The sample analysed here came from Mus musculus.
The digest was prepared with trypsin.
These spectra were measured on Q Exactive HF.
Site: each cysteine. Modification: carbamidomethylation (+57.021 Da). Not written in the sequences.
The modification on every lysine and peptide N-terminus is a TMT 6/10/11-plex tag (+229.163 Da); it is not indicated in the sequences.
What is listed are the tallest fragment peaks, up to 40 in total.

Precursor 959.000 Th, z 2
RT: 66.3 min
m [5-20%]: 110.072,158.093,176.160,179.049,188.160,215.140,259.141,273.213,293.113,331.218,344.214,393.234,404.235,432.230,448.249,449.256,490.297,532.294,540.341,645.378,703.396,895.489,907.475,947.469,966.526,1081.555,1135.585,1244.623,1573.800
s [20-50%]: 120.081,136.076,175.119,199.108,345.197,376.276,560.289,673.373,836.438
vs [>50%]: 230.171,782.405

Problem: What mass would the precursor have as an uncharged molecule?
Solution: Mass (neutral) 1915.985 Da, computed as (m/z − 1.00728) × 2.

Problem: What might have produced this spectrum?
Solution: {"DSQLYALDYETLTR": 0.99}

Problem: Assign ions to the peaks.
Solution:
136.08: immonium Y
158.09: y_1-NH3
175.12: y_1
215.14: internal TL
230.17: intact tag
259.14: y_2-NH3
293.11: internal YE
345.20: b_1
404.24: a_2
432.23: b_2
490.30: y_4
532.29: a_3
560.29: b_3
645.38: a_4
673.37: b_4
782.41: y_6
836.44: b_5
907.48: b_6
1081.56: y_9
1135.59: b_8
1244.62: y_10

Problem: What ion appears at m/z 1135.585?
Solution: Peak at m/z 1135.585, assigned b_8: the first 8 residues (DSQLYALD), charge 1+.